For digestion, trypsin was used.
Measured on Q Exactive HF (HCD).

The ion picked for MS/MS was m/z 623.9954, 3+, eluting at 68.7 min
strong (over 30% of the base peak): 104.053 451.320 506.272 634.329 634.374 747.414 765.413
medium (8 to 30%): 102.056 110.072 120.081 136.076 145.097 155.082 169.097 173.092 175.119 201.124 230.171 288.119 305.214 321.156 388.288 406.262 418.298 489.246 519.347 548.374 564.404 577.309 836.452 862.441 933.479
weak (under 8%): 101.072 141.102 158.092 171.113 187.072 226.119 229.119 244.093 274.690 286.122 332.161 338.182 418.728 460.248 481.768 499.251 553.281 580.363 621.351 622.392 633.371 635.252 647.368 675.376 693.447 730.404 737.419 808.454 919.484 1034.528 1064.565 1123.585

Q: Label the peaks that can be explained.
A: M immonium = 104.053, Y immonium = 136.076, internal AP-CO = 141.102, internal AT-CO = 145.097, internal AT-H2O = 155.082, y1-NH3 = 158.092, internal AP = 169.097, internal LG = 171.113, internal AT = 173.092, y1 = 175.119, internal AD = 187.072, internal LD-CO = 201.124, internal GAP = 226.119, internal LD = 229.119, internal TAD = 288.119, intact tag = 305.214, y2-NH3 = 321.156, internal PAY = 332.161, y2 = 338.182, b1 = 406.262, y4-NH3 = 489.246, y4 = 506.272, b2 = 519.347, y11++ = 553.281, y5 = 577.309, y6 = 634.329, b3 = 634.374, a4 = 737.419, y7 = 747.414, b4 = 765.413, a5 = 808.454, b5 = 836.452, y8 = 862.441, b6-H2O = 919.484, y9 = 933.479, y10 = 1034.528

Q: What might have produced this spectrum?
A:
* (+304.21)-TLDMATADLGAPAYR, probability 0.99

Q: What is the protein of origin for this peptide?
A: Serine--tRNA ligase, chloroplastic/mitochondrial (OVA7, Q8RWT8), residues 393 to 407; the same sequence is also encoded elsewhere (other genes: 5).

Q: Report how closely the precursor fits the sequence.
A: The calculated m/z comes out at 623.9948, for an error of +0.9 ppm.

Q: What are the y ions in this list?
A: y1, y2, y4, y5, y6, y7, y8, y9, y10 and y11.